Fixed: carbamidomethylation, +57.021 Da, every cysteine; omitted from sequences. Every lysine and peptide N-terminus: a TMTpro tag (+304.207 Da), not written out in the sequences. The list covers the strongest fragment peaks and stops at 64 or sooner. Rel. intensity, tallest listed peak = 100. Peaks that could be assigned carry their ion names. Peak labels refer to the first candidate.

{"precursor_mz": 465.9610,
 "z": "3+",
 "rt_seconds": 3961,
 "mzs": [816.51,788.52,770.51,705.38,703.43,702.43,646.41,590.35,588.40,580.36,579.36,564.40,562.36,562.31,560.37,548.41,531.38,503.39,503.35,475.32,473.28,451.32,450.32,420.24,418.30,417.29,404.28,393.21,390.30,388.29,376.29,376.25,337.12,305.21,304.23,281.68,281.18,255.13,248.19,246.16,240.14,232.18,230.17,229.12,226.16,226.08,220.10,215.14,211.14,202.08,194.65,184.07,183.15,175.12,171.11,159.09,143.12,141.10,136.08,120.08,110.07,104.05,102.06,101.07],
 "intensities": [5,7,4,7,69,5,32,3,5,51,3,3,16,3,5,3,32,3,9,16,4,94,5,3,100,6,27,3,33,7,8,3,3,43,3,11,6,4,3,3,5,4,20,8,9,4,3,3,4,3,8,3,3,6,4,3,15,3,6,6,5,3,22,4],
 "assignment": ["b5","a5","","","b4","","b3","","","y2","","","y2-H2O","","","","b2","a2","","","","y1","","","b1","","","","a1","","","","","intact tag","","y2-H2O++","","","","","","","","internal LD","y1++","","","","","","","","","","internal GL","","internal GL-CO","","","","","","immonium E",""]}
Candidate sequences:
- LLDGLEK [fairly high, 90%]
- LIDGLEK [very low, 5%]
Modifications: only the fixed ones
Cleavages seen: 6 of 6
Stretches of unproven order: none

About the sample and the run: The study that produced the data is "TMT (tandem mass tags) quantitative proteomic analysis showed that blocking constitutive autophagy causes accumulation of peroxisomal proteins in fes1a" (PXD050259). Sample organism: Arabidopsis thaliana. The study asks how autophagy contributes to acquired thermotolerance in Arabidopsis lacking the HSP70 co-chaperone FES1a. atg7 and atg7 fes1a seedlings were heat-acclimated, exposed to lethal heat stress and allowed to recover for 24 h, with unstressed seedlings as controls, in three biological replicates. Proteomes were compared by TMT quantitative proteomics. Recorded for this sample: material: seedlings; medium: MS solid medium. Digestion of the proteins employed trypsin. Instrument: Q Exactive HF (fragmentation by HCD).